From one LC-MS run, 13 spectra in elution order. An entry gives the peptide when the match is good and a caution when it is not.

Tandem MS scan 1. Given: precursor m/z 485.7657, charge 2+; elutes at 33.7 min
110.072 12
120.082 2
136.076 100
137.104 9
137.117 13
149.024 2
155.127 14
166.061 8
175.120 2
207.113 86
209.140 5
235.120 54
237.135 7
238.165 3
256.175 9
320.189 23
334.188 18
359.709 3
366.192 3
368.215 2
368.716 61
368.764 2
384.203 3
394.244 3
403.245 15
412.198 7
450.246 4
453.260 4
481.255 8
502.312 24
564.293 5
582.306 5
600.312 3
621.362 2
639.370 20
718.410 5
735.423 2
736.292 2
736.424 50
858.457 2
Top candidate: AYPHVFTK(+8.01) (confidence 99%)
Monoisotopic mass: 969.5164 Da
Error: +0.5 ppm
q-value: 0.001
Identified fragments:
110.072,imm(H)
120.082,imm(F)
136.076,imm(Y)
137.117,y1-H2O
155.127,y1
207.113,a2
209.140,internal HV-CO
235.120,internal PH
237.135,internal HV
238.165,y2-H2O
256.175,y2
320.189,y5++
334.188,internal PHV
359.709,y6-H2O++
368.716,y6++
384.203,internal HVF
403.245,y3
450.246,y7++
481.255,internal PHVF
502.312,y4
582.306,internal PHVFT
621.362,y5-H2O
639.370,y5
718.410,y6-H2O
736.424,y6

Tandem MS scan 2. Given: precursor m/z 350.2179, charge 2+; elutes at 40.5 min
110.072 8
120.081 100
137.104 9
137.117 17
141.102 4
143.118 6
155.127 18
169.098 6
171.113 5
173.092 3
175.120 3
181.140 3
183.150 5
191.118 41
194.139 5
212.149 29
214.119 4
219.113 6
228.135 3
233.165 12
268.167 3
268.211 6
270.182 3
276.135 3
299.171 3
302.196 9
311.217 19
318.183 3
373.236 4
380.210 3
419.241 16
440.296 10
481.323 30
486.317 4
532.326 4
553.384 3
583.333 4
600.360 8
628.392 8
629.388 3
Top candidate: AFGLVGK(+8.01) (confidence 99%)
Monoisotopic mass: 698.4207 Da
Error: +0.8 ppm
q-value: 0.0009
Identified fragments:
120.081,imm(F)
137.117,y1-H2O
143.118,internal GL-CO
155.127,y1
171.113,internal GL
191.118,a2
194.139,y2-H2O
212.149,y2
219.113,b2
270.182,internal GLV
276.135,b3
311.217,y3
318.183,internal FGL
481.323,y5
628.392,y6

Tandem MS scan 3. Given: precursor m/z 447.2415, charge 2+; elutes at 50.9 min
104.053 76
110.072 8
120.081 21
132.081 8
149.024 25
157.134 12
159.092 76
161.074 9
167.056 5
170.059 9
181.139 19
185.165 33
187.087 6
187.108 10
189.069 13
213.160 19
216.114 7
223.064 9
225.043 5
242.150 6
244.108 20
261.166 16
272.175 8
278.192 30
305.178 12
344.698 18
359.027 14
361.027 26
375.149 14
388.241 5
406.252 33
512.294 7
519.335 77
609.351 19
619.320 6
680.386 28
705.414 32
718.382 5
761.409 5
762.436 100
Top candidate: MGWIQPR(+6.02) (confidence 99%)
Monoisotopic mass: 892.4685 Da
Error: -0.0 ppm
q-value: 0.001
Identified fragments:
104.053,imm(M)
159.092,imm(W)
161.074,a2
181.139,y1
189.069,b2
216.114,internal GW-CO
242.150,internal IQ
244.108,internal GW
261.166,y2-NH3
278.192,y2
344.698,y5-NH3++
375.149,b3
388.241,y3-H2O
406.252,y3
519.335,y4
705.414,y5
762.436,y6

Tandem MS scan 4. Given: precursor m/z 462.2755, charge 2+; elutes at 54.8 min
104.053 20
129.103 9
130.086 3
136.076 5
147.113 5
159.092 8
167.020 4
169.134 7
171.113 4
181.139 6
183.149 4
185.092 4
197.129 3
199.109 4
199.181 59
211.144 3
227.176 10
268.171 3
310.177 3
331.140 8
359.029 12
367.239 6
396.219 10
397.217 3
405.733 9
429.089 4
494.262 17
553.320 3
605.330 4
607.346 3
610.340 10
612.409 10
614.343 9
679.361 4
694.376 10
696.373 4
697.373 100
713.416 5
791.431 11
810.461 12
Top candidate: LISGWVSR(+6.02) (confidence 99%)
Monoisotopic mass: 922.5332 Da
Error: +3.5 ppm
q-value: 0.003
Identified fragments:
159.092,imm(W)
181.139,y1
199.181,a2
227.176,b2
268.171,y2
331.140,internal SGW
367.239,y3
397.217,y7-NH3++
405.733,y7++
553.320,y4
610.340,y5
679.361,y6-H2O
697.373,y6
810.461,y7

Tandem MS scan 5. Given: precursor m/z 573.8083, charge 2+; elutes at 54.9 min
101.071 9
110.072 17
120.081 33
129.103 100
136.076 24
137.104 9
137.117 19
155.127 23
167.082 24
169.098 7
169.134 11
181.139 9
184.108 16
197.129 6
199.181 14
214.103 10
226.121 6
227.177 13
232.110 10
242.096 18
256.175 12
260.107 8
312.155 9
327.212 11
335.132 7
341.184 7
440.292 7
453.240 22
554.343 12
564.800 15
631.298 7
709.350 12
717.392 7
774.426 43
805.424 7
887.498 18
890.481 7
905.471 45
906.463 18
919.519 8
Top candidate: QMIGYNLATK(+8.01) (confidence 99%)
Monoisotopic mass: 1145.5994 Da
Error: +2.3 ppm
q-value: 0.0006
Identified fragments:
101.071,a1
136.076,imm(Y)
137.117,y1-H2O
155.127,y1
232.110,a2
242.096,b2-H2O
256.175,y2
260.107,b2
327.212,y3
440.292,y4
554.343,y5
564.800,precursor-H2O++
774.426,y7
887.498,y8

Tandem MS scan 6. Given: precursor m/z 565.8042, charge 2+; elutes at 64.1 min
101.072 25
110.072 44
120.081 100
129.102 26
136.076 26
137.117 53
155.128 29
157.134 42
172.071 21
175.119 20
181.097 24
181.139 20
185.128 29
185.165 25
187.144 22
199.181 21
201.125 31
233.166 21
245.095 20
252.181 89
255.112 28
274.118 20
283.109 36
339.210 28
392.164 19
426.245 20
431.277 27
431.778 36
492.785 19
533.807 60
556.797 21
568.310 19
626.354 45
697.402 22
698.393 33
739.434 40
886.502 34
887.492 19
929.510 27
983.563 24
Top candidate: M(+15.99)PFLSISSPK(+8.01) (confidence 99%)
Monoisotopic mass: 1129.5933 Da
Error: +0.5 ppm
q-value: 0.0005
Identified fragments:
120.081,imm(F)
137.117,y1-H2O
155.128,y1
181.097,b2-CH4SO
245.095,b2
252.181,y2
339.210,y3
392.164,b3
426.245,y4
533.807,precursor-CH4SO++
556.797,precursor-H2O++
626.354,y6
739.434,y7
886.502,y8
983.563,y9

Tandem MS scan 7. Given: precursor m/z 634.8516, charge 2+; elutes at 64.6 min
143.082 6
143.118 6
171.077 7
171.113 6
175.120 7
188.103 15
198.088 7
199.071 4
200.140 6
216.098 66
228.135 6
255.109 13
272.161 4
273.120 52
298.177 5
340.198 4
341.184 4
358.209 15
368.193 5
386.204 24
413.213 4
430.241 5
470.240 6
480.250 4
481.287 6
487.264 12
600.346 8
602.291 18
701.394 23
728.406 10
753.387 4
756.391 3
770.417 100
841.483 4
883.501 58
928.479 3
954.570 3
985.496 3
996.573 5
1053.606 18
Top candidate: LGLGTAYIHGMK(+8.01) (confidence 55%) or GSAGLEKERPPK (confidence 10%)
More than one sequence is compatible with the scan.
Identified fragments (first sequence):
143.118,a2
171.113,b2
480.250,y4
756.391,y6
928.479,y8
985.496,y9

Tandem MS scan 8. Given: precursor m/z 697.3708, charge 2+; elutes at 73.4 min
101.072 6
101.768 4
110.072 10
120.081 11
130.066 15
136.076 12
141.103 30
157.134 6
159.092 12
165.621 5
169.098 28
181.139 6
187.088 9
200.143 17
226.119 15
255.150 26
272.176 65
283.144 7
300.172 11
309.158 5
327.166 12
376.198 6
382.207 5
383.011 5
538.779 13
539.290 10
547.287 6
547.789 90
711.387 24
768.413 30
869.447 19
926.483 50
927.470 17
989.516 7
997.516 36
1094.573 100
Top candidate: WLPAGTGPQAFSR(+6.02) (confidence 99%)
Monoisotopic mass: 1392.7246 Da
Error: +1.8 ppm
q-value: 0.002
Identified fragments:
101.072,imm(Q)
120.081,imm(F)
141.103,internal PA-CO
159.092,imm(W)
169.098,internal PA
181.139,y1
226.119,internal PQ
272.176,a2
300.172,b2
327.166,internal PAGT
376.198,y7-NH3++
538.779,y11-H2O++
547.789,y11++
711.387,y6
768.413,y7
926.483,y9
997.516,y10
1094.573,y11

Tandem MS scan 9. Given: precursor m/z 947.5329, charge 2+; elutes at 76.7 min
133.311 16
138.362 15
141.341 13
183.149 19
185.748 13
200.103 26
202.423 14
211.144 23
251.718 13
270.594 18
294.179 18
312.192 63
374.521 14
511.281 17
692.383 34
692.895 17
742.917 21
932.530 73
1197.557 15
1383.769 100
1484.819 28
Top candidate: AQPITPGPSIPGAPQPIPR (confidence 60%)
Identified fragments:
183.149,internal PI-CO
200.103,b2
211.144,internal PI
294.179,internal PIT-H2O
312.192,internal PIT
511.281,b5
692.383,y14++
742.917,y15++
932.530,y9
1383.769,y14
1484.819,y15

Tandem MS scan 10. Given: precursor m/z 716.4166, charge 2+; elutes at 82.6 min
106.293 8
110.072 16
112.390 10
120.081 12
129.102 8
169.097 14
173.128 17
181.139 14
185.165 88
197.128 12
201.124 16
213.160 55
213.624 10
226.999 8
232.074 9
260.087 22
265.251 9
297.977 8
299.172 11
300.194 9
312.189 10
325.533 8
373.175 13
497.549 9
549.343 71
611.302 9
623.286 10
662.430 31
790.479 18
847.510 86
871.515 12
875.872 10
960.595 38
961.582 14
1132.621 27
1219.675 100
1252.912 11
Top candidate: VLSGDLGQLPTGIR(+6.02) (confidence 99%)
Monoisotopic mass: 1430.8189 Da
Error: -0.1 ppm
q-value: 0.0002
Identified fragments:
173.128,internal LS-CO
181.139,y1
185.165,a2
201.124,internal LS
213.160,b2
260.087,internal SGD
299.172,internal LGQ
300.194,b3
373.175,internal LSGD
549.343,y5
662.430,y6
847.510,y8
960.595,y9
1219.675,y12

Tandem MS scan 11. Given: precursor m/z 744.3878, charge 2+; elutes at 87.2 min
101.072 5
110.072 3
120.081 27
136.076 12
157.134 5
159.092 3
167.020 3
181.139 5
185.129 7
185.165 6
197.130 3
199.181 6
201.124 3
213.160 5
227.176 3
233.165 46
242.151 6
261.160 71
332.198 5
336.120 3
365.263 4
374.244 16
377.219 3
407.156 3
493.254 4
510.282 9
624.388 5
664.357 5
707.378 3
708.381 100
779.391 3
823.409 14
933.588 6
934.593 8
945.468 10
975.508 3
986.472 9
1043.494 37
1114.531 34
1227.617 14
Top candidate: LFLAGYDPTPTMR(+6.02) (confidence 99%)
Monoisotopic mass: 1486.7586 Da
Error: +1.7 ppm
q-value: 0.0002
Identified fragments:
120.081,imm(F)
136.076,imm(Y)
157.134,internal LA-CO
181.139,y1
185.129,internal LA
233.165,a2
242.151,internal LAG
261.160,b2
332.198,internal FLA
336.120,internal GYD
374.244,b3
407.156,internal AGYD
493.254,y4-NH3
510.282,y4
708.381,y6
823.409,y7
986.472,y8
1043.494,y9
1114.531,y10
1227.617,y11

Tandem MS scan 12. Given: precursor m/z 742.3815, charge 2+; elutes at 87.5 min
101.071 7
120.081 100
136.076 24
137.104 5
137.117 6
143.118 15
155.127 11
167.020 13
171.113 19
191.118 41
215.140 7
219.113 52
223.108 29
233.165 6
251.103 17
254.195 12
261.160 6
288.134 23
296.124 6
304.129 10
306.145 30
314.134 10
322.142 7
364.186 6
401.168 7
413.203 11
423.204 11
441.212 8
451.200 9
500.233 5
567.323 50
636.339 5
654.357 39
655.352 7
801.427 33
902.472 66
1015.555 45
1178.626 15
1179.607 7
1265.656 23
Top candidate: FASYLTFSPSEVK(+8.01) (confidence 99%)
Monoisotopic mass: 1482.7486 Da
Error: -0.1 ppm
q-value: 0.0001
Identified fragments:
120.081,imm(F)
136.076,imm(Y)
137.117,y1-H2O
155.127,y1
191.118,a2
215.140,internal LT
219.113,b2
223.108,internal SY-CO
251.103,internal SY
254.195,y2
288.134,b3-H2O
296.124,internal PSE-H2O
304.129,internal ASY-H2O
306.145,b3
314.134,internal PSE
322.142,internal ASY
364.186,internal SYL
401.168,internal SPSE
413.203,internal PSEV
451.200,b4-H2O
567.323,y5
636.339,y6-H2O
654.357,y6
801.427,y7
902.472,y8
1015.555,y9
1178.626,y10
1265.656,y11

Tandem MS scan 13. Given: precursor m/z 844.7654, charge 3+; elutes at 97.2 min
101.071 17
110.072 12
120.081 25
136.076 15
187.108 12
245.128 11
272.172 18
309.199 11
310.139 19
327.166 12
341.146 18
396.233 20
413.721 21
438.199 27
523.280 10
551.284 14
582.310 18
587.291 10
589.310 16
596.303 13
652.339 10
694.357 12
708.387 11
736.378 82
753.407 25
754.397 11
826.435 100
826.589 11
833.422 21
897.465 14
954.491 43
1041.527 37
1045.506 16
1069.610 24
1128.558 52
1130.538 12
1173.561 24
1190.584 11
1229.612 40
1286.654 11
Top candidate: QLLHNFPPDQLTSSGAPFWSGPK(+8.01) (confidence 99%)
Monoisotopic mass: 2531.2689 Da
Error: +2.2 ppm
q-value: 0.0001
Identified fragments:
101.071,a1
110.072,imm(H)
120.081,imm(F)
245.128,internal FP
309.199,y3
310.139,internal PPD
341.146,internal PDQ
396.233,y4
413.721,y7++
438.199,internal PPDQ
551.284,internal PPDQL
582.310,y5
587.291,b10-NH3++
589.310,b5-NH3
652.339,b11++
694.357,b12-NH3++
736.378,b6-NH3
753.407,b6
826.435,y7
833.422,b7-NH3
897.465,y8
954.491,y9
1041.527,y10
1045.506,b9-NH3
1128.558,y11
1173.561,b10-NH3
1190.584,b10
1229.612,y12
1286.654,b11-NH3

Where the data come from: Sample species: Homo sapiens. Experimental condition: strain: SNU-1; material: cells; health: stomach cancer; fraction: fraction 7. Proteolysis: trypsin. The mass spectrometer used was Q Exactive, with HCD as the fragmentation method.